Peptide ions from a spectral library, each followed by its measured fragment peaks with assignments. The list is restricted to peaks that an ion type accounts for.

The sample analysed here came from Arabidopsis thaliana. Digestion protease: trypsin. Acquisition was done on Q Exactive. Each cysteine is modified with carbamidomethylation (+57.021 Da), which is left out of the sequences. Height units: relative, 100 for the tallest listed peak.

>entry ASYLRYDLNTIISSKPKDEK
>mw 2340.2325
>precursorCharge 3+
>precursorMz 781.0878
391.1851 ; intensité 6.2 [y3]
459.7535 ; intensité 6.2 [y8^2]
470.2286 ; intensité 3.8 [int PKDE]
516.2935 ; intensité 10.3 [y9^2]
519.2849 ; intensité 4.1 [y4]
539.7706 ; intensité 3.3 [b9-H2O^2]
548.7773 ; intensité 9.1 [b9^2]
590.2992 ; intensité 28.1 [b10-H2O^2]
599.2999 ; intensité 24.2 [b10^2]
616.3348 ; intensité 43.5 [y5]
623.3524 ; intensité 4.6 [y11^2]
646.8463 ; intensité 6.9 [b11-H2O^2]
744.4265 ; intensité 8.5 [y6]
775.0842 ; intensité 25.8 [p-H2O^3]
831.4603 ; intensité 16.0 [y7]
869.4159 ; intensité 26.4 [b7]
900.4845 ; intensité 7.6 [y8-H2O]
903.4715 ; intensité 3.6 [b16-NH3^2]
918.4948 ; intensité 73.6 [y8]
982.5061 ; intensité 30.7 [b8]
1013.5681 ; intensité 8.4 [y9-H2O]
1024.5446 ; intensité 13.2 [b18-H2O^2]
1031.5760 ; intensité 100.0 [y9]
1033.5481 ; intensité 35.9 [b18^2]
1096.5457 ; intensité 48.3 [b9]
1098.0769 ; intensité 9.4 [b19^2]
1144.6665 ; intensité 13.5 [y10]
1169.6042 ; intensité 18.2 [a10]
1179.5854 ; intensité 39.7 [b10-H2O]
1197.5955 ; intensité 85.3 [b10]
1292.6649 ; intensité 7.4 [b11-H2O]
1310.6829 ; intensité 53.9 [b11]
1423.7606 ; intensité 21.1 [b12]
1597.8124 ; intensité 9.6 [b14]
1725.9355 ; intensité 10.1 [b15]
$$$$
Reliability: 99%